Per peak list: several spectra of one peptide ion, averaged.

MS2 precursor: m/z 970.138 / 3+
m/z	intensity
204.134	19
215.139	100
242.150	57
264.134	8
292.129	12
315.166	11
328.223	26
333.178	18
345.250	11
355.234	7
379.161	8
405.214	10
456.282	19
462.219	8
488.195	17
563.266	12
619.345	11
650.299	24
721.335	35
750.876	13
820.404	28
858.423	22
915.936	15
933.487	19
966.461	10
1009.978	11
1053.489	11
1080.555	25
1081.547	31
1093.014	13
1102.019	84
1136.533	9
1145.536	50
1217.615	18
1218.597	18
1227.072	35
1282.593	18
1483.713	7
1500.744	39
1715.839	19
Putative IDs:
#1 TLLQYSPSSTN(+0.98)SQPWHFIVASTEEGK | 0.99
Modified residues: deamidation on N11
Formula: C130H194N32O44
Theoretical neutral mass: 2907.3927 Da
Share of listed intensity explained: 97%
Protein's organism: Escherichia coli
Fragment annotation: y_2 204.134, y_3 333.178, y_4 462.219, y_5 563.266, y_6 650.299, y_7 721.335, y_8 820.404, y_9 933.487, y_10 1080.555, y_11 1217.615, y_13 1500.744, y_13^2 750.876, y_15 1715.839, y_15^2 858.423, y_16^2 915.936, y_17^2 966.461, y_18^2 1009.978, y_19^2 1053.489, y_20^2 1102.019, y_21^2 1145.536, y_22^2 1227.072, b_2 215.139, b_3 328.223, b_4 456.282, b_5 619.345, y_3-18 315.166, y_13-17 1483.713, y_20-18^2 1093.014, y_21-18^2 1136.533, y_23-17^2 1282.593, int. LQ 242.150, int. QY-28 264.134, int. QY 292.129, int. LLQ 355.234, int. QYS 379.161, int. LQY 405.214, int. PSSTN(+0.98) 488.195, y_10 M+1 1081.547

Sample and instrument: The biological source of the sample is Escherichia coli. The technique used to fragment the peptides was HCD.